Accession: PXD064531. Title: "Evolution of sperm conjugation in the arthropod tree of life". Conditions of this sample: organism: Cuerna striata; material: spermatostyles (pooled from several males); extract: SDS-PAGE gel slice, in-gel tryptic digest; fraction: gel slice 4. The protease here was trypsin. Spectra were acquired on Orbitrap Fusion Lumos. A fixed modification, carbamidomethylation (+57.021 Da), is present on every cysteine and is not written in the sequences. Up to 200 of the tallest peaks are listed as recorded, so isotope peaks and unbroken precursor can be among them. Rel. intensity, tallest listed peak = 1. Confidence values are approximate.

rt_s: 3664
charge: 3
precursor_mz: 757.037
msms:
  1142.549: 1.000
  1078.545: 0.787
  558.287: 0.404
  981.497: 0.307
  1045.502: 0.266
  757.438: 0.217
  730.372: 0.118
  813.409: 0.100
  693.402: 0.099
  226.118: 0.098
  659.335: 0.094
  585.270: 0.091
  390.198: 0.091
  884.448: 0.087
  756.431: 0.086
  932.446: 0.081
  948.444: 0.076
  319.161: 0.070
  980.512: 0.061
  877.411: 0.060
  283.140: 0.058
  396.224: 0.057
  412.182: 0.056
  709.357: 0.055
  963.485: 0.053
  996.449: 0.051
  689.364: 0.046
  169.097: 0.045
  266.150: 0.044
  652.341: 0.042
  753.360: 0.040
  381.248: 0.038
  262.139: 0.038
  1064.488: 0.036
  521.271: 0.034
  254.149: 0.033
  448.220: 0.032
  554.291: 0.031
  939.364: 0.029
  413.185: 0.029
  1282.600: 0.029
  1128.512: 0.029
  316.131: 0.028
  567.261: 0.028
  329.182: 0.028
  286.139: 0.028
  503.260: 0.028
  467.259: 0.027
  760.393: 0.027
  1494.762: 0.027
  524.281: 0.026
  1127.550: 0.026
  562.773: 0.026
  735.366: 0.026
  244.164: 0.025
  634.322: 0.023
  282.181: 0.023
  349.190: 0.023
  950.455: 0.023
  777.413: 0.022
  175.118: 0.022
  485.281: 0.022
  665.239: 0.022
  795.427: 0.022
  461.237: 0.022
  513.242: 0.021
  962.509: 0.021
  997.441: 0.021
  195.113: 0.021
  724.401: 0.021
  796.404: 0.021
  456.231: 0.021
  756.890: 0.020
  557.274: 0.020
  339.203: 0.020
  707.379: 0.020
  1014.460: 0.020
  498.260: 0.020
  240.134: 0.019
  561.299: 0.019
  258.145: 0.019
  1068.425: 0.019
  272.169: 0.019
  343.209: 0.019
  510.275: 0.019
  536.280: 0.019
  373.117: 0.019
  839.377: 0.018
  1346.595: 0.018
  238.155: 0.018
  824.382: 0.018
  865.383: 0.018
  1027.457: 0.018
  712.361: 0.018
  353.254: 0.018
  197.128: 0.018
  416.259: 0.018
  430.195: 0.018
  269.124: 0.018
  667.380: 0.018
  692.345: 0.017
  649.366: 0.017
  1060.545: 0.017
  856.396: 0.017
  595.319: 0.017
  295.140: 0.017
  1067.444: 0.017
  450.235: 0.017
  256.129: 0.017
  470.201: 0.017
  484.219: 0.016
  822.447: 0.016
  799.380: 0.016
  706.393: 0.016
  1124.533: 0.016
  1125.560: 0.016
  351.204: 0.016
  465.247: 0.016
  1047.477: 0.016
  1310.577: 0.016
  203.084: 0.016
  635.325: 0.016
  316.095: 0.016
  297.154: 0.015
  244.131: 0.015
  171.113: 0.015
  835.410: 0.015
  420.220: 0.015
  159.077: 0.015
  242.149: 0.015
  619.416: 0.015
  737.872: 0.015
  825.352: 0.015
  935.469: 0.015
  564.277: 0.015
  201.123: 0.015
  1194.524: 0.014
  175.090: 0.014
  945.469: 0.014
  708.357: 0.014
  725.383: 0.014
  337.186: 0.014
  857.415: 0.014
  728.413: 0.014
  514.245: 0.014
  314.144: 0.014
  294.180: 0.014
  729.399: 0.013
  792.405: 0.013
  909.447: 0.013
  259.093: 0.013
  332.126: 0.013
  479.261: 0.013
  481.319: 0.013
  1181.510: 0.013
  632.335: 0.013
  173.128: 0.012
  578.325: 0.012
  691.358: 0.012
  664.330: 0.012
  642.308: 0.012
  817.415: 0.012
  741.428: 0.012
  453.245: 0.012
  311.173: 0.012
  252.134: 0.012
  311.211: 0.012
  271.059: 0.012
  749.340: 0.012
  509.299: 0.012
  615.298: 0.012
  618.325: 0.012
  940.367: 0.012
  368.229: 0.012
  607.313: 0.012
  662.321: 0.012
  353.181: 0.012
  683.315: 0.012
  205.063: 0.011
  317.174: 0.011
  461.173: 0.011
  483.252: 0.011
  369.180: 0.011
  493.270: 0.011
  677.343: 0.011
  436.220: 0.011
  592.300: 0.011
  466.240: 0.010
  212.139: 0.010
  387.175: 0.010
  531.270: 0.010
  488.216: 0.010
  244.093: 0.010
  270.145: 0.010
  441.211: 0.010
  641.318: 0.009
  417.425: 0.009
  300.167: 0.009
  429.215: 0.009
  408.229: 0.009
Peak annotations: [(159.077, "b2"), (169.097, "int PA"), (171.113, "int LG"), (173.128, "int SL-CO"), (195.113, "int PP"), (201.123, "int SL"), (205.063, "int GM[+15.9949]"), (226.118, "int PQ"), (240.134, "int PAA"), (242.149, "int QL"), (244.093, "int AGD"), (244.131, "y2-H2O"), (244.164, "a3"), (252.134, "int ATP-H2O"), (254.149, "b3-H2O"), (258.145, "int SLG"), (262.139, "y2"), (266.150, "int PPA"), (270.145, "int ATP"), (283.140, "int GPQ"), (297.154, "int PAAG"), (311.173, "b4-H2O"), (314.144, "int GAQG"), (316.131, "int PAM[+15.9949]"), (319.161, "y3"), (329.182, "b4"), (339.203, "int PQL"), (390.198, "y4"), (396.224, "int LGPQ"), (408.229, "b5-H2O"), (412.182, "int PAAGD"), (413.185, "int M[+15.9949]PPA"), (430.195, "y9-H2O++"), (461.237, "y5"), (467.259, "int PQLGA"), (484.219, "int PPAM[+15.9949]A"), (488.216, "int PAM[+15.9949]AT"), (536.280, "b6-H2O"), (554.291, "b6"), (558.287, "y6"), (562.773, "y12-H2O++"), (585.270, "int PPAM[+15.9949]AT"), (595.319, "int PQLGAQ"), (641.318, "y7-H2O"), (642.308, "y7-NH3"), (649.366, "b7-H2O"), (659.335, "y7"), (667.380, "b7"), (706.393, "b8-H2O"), (707.379, "b8-NH3"), (712.361, "y8-H2O"), (724.401, "b8"), (730.372, "y8"), (777.413, "b9-H2O"), (795.427, "b9"), (813.409, "y9-CH4SO"), (877.411, "y9"), (884.448, "y10-CH4SO"), (948.444, "y10"), (962.509, "b11-H2O"), (963.485, "b11-NH3"), (980.512, "b11"), (981.497, "y11-CH4SO"), (1045.502, "y11"), (1078.545, "y12-CH4SO"), (1124.533, "y12-H2O"), (1127.550, "b12"), (1142.549, "y12"), (1282.600, "y14-CH4SO"), (1346.595, "y14")]
First choice: ASLGPQLGAQGM[+15.9949]PPAM[+15.9949]ATPAAGDK
ID confidence: fair
Other possibilities: ASIGPQLGAQGM[+15.9949]PPAM[+15.9949]ATPAAGDK - speculative
These differ only by I and L, which have the same mass.
Precursor neutral mass: 2268.089 Da